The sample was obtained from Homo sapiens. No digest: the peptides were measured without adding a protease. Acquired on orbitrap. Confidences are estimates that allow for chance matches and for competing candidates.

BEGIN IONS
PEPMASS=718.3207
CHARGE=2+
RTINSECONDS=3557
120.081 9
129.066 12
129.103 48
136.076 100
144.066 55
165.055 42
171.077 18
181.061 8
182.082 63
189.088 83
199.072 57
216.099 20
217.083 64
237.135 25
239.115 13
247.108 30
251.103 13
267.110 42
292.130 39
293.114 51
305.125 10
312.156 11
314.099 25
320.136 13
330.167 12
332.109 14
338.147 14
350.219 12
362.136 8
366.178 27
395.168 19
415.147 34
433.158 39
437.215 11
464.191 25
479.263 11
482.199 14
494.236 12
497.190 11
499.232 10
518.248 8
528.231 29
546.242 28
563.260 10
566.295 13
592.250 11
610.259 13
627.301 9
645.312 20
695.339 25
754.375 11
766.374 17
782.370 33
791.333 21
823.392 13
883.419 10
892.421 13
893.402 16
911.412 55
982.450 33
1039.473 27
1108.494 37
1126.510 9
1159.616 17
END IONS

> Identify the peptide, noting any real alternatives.
DTDTLVHEAGSQY
P(correct): 0.99
Other contenders: none in contention

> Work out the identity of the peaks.
  182.082 y1
  791.333 y7
  217.083 b2
  332.109 b3
  433.158 b4
  546.242 b5
  645.312 b6
  782.370 b7
  911.412 b8
  982.450 b9
  1039.473 b10
  1126.510 b11
  292.130 y2-H2O
  293.114 y2-NH3
  199.072 b2-H2O
  314.099 b3-H2O
  415.147 b4-H2O
  528.231 b5-H2O
  627.301 b6-H2O
  893.402 b8-H2O
  1108.494 b11-H2O
  189.088 a2
  518.248 a5
  754.375 a7
  883.419 a8
  129.066 internal AG
  216.099 internal SQ
  237.135 internal VH
  239.115 internal HE-CO
  267.110 internal HE
  312.156 internal DTL-H2O
  320.136 internal HEA-H2O
  330.167 internal DTL
  338.147 internal HEA
  350.219 internal LVH
  366.178 internal VHE
  395.168 internal HEAG
  437.215 internal VHEA
  479.263 internal LVHE
  136.076 Imm-Y